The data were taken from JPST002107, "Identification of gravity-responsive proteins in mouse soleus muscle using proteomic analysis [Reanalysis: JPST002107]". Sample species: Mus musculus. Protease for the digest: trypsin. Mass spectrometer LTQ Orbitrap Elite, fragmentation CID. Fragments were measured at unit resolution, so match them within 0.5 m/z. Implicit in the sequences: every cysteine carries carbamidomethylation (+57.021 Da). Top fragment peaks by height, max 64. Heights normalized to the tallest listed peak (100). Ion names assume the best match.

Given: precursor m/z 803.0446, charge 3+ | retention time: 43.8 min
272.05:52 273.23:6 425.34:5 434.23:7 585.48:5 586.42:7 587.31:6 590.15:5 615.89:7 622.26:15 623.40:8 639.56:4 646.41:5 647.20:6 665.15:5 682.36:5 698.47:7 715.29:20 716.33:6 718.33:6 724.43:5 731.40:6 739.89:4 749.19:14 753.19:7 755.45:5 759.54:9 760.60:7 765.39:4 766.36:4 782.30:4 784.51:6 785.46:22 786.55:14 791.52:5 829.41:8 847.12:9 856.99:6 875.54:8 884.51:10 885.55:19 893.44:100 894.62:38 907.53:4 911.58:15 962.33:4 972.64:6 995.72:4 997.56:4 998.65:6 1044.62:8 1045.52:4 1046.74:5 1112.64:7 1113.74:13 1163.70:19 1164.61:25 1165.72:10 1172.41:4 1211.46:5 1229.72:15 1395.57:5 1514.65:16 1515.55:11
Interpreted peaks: 893.44 -> y8, 272.05 -> y2 or b3, 894.62 -> y8 isotope, 715.29 -> b7, 1514.65 -> b16, 1229.72 -> b13, 911.58 -> y18²⁺, 1515.55 -> b16 isotope, 847.12 -> y17²⁺, 1044.62 -> b11, 829.41 -> b9, 875.54 -> y8-H2O, 586.42 -> b6, 716.33 -> b7 isotope, 585.48 -> y5, 1395.57 -> b15-H2O, 1045.52 -> b11 isotope, 1172.41 -> b12, 962.33 -> b20²⁺
Peptide: VDGSNLEGGSQQGPSTPPNTPDPR
Match confidence: 0.90
Lower-ranked matches: none close
Modifications: none | Theoretical neutral mass: 2406.1048 Da | Error: +3.0 ppm | Organism: Mus musculus | Residues whose order the peaks leave open: V1-L6, S10-Q11, P14-T16, P17-N19, P21-R24